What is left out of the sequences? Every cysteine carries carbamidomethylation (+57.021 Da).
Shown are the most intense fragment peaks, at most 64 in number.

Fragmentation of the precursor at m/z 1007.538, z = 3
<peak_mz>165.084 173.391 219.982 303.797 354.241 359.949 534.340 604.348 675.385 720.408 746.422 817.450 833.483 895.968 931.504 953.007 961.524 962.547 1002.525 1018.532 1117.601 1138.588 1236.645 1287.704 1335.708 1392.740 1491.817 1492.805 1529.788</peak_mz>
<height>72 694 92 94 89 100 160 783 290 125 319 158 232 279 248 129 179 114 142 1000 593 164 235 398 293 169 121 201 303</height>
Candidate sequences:
#1 VHLAIDALQSGMVGVNQGLVSNAAAPFGGVK - very high
Cleavages seen: 16 of 30
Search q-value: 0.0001
Protein: Succinate-semialdehyde dehydrogenase [NADP(+)] GabD (gabD2, A0A0D8FTL2)
Protein positions: 432-462
Matched peaks: 604.348 is y6, 675.385 is y7 +A, 746.422 is y8 +A, 817.450 is y9 +A, 931.504 is y10 +N, 1018.532 is y11 +S, 1117.601 is y12 +V, 1287.704 is y14 +GL, 1529.788 is y16 +NQ, 534.340 is b5, 720.408 is b7 +DA, 833.483 is b8 +L, 1236.645 is b12, 1335.708 is b13 +V, 1392.740 is b14 +G, 1491.817 is b15 +V, 895.968 is b18++ +NQG

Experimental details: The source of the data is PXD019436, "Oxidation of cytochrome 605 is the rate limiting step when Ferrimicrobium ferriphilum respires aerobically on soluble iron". Species sampled: Ferrimicrobium acidiphilum DSM 19497. Conditions of this sample: run type: fraction series; strain: DSM 19497; material: cells; fraction: basic reverse phase fraction 06. Digested with trypsin. The spectra come from Orbitrap Fusion, and fragmentation was by HCD.